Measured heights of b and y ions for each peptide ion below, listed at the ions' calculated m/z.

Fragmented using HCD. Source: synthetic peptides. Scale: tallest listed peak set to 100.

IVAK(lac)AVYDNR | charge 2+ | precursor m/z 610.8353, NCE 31
175.119|74.5 [y1+]
213.160|83.5 [b2+]
284.197|6.5 [b3+]
289.162|39.9 [y2+]
404.189|10.0 [y3+]
484.313|5.7 [b4+]
504.759|3.6 [y8++]
567.252|47.3 [y4+]
666.321|34.3 [y5+]
737.358|81.3 [y6+]
937.474|11.9 [y7+]
1008.511|100.0 [y8+]
1107.579|14.4 [y9+]

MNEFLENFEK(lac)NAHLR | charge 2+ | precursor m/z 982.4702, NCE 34
175.119|100.0 [y1+]
246.091|20.8 [b2+]
375.133|15.1 [b3+]
610.342|12.6 [y5+]
810.458|17.7 [y6+]
939.501|10.8 [y7+]
1200.612|16.6 [y9+]
1329.655|29.8 [y10+]
1442.739|16.5 [y11+]

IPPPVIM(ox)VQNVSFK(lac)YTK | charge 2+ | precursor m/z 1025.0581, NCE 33
147.113|33.4 [y1+]
211.144|100.0 [b2+]
248.160|51.3 [y2+]
308.197|9.9 [b3+]
411.224|53.4 [y3+]
504.318|37.7 [b5+]
611.340|41.0 [y4+]
758.408|12.8 [y5+]
845.440|46.4 [y6+]
919.990|13.8 [y15++]
944.509|13.4 [y7+]
991.565|98.7 [b9+]
1058.552|17.8 [y8+]
1186.610|21.7 [y9+]
1285.679|16.6 [y10+]
1432.714|9.0 [y11+]
1741.919|8.6 [y14+]
1838.972|8.6 [y15+]

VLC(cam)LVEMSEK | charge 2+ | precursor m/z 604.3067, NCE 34
147.113|45.8 [y1+]
213.160|48.0 [b2+]
276.155|9.9 [y2+]
363.187|30.8 [y3+]
373.190|44.4 [b3+]
494.228|42.6 [y4+]
623.271|55.6 [y5+]
714.385|11.8 [b6+]
722.339|90.0 [y6+]
835.423|71.4 [y7+]
995.454|100.0 [y8+]
1108.538|18.1 [y9+]

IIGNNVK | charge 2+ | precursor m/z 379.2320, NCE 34
147.113|2.5 [y1+]
227.175|5.9 [b2+]
246.181|0.3 [y2+]
266.148|0.4 [y5++]
284.197|1.4 [b3+]
531.289|98.3 [y5+]
644.373|100.0 [y6+]

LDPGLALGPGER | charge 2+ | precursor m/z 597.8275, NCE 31
175.119|100.0 [y1+]
229.118|61.9 [b2+]
304.162|4.2 [y2+]
361.183|19.9 [y3+]
383.193|5.7 [b4+]
458.236|17.6 [y4+]
483.772|92.6 [y10++]
515.257|61.0 [y5+]
541.285|6.0 [y11++]
567.314|9.7 [b6+]
628.341|40.4 [y6+]
680.398|3.7 [b7+]
699.378|59.4 [y7+]
812.462|11.7 [y8+]
869.484|10.9 [y9+]
966.537|29.9 [y10+]
1081.564|8.7 [y11+]

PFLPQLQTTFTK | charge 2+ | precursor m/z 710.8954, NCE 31
147.113|28.3 [y1+]
245.128|100.0 [b2+]
248.160|9.8 [y2+]
358.213|26.7 [b3+]
363.195|1.2 [y6++]
395.229|3.4 [y3+]
496.277|6.5 [y4+]
532.293|22.5 [y9++]
583.324|2.9 [b5+]
588.835|4.9 [y10++]
597.324|9.1 [y5+]
662.369|5.5 [y11++]
696.408|2.3 [b6+]
725.383|8.4 [y6+]
838.467|9.1 [y7+]
966.525|3.5 [y8+]
1063.578|70.6 [y9+]
1176.662|9.0 [y10+]
1323.731|0.9 [y11+]

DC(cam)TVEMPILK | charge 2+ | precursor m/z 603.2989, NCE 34
147.113|18.2 [y1+]
260.197|28.9 [y2+]
276.065|34.3 [b2+]
373.281|3.6 [y3+]
377.113|12.3 [b3+]
415.246|3.4 [y7++]
470.334|100.0 [y4+]
476.181|1.8 [b4+]
545.785|2.2 [y9++]
601.374|43.6 [y5+]
605.224|3.1 [b5+]
730.417|70.6 [y6+]
829.485|51.7 [y7+]
930.533|63.1 [y8+]
1090.563|1.2 [y9+]

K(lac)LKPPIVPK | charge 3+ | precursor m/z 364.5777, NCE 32
147.113|42.9 [y1+]
244.166|100.0 [y2+]
270.181|4.9 [b4++]
277.189|0.7 [y5++]
314.207|4.5 [b2+]
318.708|3.2 [b5++]
325.715|3.9 [y6++]
343.234|5.0 [y3+]
389.763|0.6 [y7++]
424.784|0.3 [b7++]
442.302|5.0 [b3+]
456.318|1.1 [y4+]
539.355|3.8 [b4+]
553.371|5.0 [y5+]
636.408|0.4 [b5+]
650.424|3.1 [y6+]
749.492|2.1 [b6+]
848.560|0.5 [b7+]

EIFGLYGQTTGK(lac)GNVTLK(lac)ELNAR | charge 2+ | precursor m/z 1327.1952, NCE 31
175.119|33.1 [y1+]
243.134|32.4 [b2+]
246.156|4.8 [y2+]
360.199|29.9 [y3+]
390.202|19.9 [b3+]
447.224|39.6 [b4+]
473.283|44.1 [y4+]
560.308|25.0 [b5+]
602.326|100.0 [y5+]
723.371|34.8 [b6+]
802.442|64.0 [y6+]
915.526|51.9 [y7+]
1016.573|34.2 [y8+]
1115.642|7.4 [y9+]
1167.568|5.5 [b11+]
1206.132|7.8 [y21++]
1229.685|5.9 [y10+]
1286.706|50.9 [y11+]
1486.822|19.4 [y12+]
1543.844|19.6 [y13+]
1644.891|8.2 [y14+]
1745.939|9.9 [y15+]

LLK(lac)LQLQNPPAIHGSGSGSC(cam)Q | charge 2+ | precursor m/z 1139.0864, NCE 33
227.175|11.3 [b2+]
427.292|100.0 [b3+]
540.376|15.1 [b4+]
668.434|20.0 [b5+]
781.518|13.7 [b6+]

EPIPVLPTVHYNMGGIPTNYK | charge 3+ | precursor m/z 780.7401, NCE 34
147.113|13.3 [y1+]
227.103|18.6 [b2+]
310.176|13.5 [y2+]
311.663|1.1 [y5++]
340.187|7.2 [b3+]
424.219|12.6 [y3+]
425.227|2.3 [y8++]
437.239|2.3 [b4+]
525.267|5.7 [y4+]
622.320|100.0 [y5+]
697.830|15.1 [y12++]
735.404|4.4 [y6+]
747.364|3.7 [y13++]
792.425|5.3 [y7+]
797.888|2.6 [y14++]
846.414|57.2 [y15++]
849.446|17.3 [y8+]
902.956|25.3 [y16++]
952.490|3.0 [y17++]
980.487|10.8 [y9+]
1001.017|11.2 [y18++]
1094.530|20.8 [y10+]
1257.593|26.1 [y11+]
1394.652|25.0 [y12+]
1493.721|4.4 [y13+]
1594.768|3.3 [y14+]
1691.821|13.4 [y15+]

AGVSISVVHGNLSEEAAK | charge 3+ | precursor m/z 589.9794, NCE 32
129.066|31.1 [b2+]
145.097|7.4 [y3++]
147.113|64.0 [y1+]
218.150|33.9 [y2+]
228.134|41.5 [b3+]
315.166|38.1 [b4+]
428.250|5.6 [b5+]
528.259|60.0 [y10++]
547.272|20.9 [y5+]
577.794|21.1 [y11++]
611.333|2.4 [b13++]
614.351|4.2 [b7+]
627.328|17.9 [y12++]
634.304|25.9 [y6+]
670.844|91.4 [y13++]
727.386|65.7 [y14++]
747.388|6.7 [y7+]
770.902|100.0 [y15++]
820.436|5.3 [y16++]
848.947|20.1 [y17++]
850.478|1.6 [b9+]
907.500|39.7 [b10+]
918.453|51.1 [y9+]
1021.543|2.4 [b11+]
1055.512|35.5 [y10+]
1154.580|6.1 [y11+]
1253.648|0.7 [y12+]
1340.680|1.6 [y13+]